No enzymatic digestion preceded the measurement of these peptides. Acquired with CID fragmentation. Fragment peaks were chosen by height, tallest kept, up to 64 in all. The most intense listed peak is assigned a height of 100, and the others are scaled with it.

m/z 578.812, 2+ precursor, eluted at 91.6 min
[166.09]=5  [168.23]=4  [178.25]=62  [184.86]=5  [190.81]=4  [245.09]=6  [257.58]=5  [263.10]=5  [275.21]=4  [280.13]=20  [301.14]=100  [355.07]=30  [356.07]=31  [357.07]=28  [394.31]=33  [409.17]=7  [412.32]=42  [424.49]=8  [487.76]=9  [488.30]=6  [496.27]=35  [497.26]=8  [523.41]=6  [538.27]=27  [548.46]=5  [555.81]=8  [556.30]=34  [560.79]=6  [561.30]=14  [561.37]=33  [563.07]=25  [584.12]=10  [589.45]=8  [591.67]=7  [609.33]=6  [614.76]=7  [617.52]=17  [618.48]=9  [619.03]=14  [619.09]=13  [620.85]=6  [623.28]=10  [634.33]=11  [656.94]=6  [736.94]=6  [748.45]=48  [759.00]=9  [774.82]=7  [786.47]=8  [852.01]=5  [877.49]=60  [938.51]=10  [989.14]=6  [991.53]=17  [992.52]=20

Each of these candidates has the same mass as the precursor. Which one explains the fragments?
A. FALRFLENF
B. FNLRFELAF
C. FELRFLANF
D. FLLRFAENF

(A)
Ion matches (b and y): 9 for A, 3 for B, 5 for C and 7 for D.

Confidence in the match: 99%
Ions assigned:
166.09	y1
263.10	y2-NH3
280.13	y2
409.17	y3
487.76	b8-NH3++
488.30	b4
496.27	b8++
748.45	b6
877.49	b7
938.51	y7
991.53	b8
992.52	y8-NH3